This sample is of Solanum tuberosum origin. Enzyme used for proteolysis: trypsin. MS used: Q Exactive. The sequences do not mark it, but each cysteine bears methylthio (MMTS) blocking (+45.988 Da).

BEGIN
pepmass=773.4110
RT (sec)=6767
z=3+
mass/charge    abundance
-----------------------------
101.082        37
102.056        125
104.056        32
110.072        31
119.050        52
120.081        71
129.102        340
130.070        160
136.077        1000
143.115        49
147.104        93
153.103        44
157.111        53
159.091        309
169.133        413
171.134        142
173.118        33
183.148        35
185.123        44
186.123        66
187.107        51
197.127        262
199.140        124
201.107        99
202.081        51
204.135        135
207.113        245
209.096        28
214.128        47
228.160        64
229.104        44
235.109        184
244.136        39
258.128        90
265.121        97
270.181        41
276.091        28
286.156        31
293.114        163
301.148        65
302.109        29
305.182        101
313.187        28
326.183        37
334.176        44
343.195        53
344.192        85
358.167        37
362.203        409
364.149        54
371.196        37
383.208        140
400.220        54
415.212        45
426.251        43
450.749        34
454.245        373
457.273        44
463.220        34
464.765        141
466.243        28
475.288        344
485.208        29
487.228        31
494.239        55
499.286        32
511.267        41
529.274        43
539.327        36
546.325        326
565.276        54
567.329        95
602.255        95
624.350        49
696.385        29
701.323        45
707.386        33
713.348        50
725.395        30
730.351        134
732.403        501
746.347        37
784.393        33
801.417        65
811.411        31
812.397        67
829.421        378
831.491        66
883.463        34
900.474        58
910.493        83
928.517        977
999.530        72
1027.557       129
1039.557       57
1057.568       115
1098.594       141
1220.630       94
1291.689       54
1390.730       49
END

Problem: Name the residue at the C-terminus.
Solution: Lysine (K).

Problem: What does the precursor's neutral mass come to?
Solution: Subtract 1.00728 from the m/z and multiply the result by 3: 2317.211 Da.

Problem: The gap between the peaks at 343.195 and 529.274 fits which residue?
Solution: The spacing comes out at 186.079. That corresponds to tryptophan (W), residue mass 186.079.

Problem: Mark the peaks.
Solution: y2 +GK = 204.14, y3 +T = 305.18, y4 +G = 362.20, y5 +I = 475.29, y6 +A = 546.33, y7 +W = 732.40, y9 +PV = 928.52, y9++ = 464.77, y10 +E = 1057.57, y11 +Y = 1220.63, y13 +VA = 1390.73, b3 +VKD = 343.20, b4 +W = 529.27, b6 +SN = 730.35, b7 +V = 829.42, b7++ = 415.21, b9 +VV = 1027.56, b10 +A = 1098.59, y1-H2O = 129.10, y2-H2O = 186.12, y2-NH3 = 187.11, y4-H2O = 344.19, y5-H2O = 457.27, y10-H2O = 1039.56, b4-H2O = 511.27, b7-H2O = 811.41, b7-NH3 = 812.40, internal-PV-CO = 169.13, internal-PV = 197.13, internal-SN = 202.08, internal-AY-CO = 207.11, internal-AY = 235.11, internal-YE-CO = 265.12, internal-VVA = 270.18, internal-VW = 286.16, internal-YE = 293.11, internal-SNV = 301.15, internal-NVV = 313.19, internal-VAY = 334.18, internal-AYE = 364.15, internal-PVW = 383.21, internal-SNVV = 400.22, internal-PVWA = 454.25, internal-VAYE = 463.22, internal-WSNV = 487.23, internal-PVWAI = 567.33, internal-PVWAIG = 624.35, immonium E = 102.06, immonium Y = 136.08, immonium W = 159.09

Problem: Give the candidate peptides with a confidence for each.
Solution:
1. VKDWSNVVVAYEPVWAIGTGK (prob. 99%)